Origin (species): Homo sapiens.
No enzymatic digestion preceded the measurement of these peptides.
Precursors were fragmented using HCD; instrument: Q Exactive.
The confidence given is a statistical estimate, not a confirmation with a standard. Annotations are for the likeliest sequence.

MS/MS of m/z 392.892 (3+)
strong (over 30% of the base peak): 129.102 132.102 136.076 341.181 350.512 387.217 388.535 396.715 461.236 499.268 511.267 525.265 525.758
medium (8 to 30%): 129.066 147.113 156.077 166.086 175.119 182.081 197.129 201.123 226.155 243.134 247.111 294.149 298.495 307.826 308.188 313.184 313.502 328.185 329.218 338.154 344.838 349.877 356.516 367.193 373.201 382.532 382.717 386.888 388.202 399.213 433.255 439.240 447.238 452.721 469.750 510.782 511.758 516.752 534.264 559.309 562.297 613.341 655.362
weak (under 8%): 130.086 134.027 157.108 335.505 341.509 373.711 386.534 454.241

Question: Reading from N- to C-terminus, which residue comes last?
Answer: R = arginine.

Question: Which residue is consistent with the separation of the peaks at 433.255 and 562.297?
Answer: The interval measures 129.042 and matches glutamate (E), residue mass 129.043.

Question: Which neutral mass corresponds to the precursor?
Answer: Multiplying (m/z − 1.00728) by 3 gives a neutral mass of 1175.654 Da.

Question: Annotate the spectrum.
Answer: y1 at 175.119, y5^2 at 308.188, y7^2 at 454.241, y8^2 at 510.782, b3 at 433.255, b4 at 562.297, y1-18 at 157.108, y4-17 at 499.268, parent-18^3 at 386.888, parent-17^3 at 387.217, Y immonium at 136.076

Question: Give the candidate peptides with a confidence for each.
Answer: RLYEVGRQR (0.99)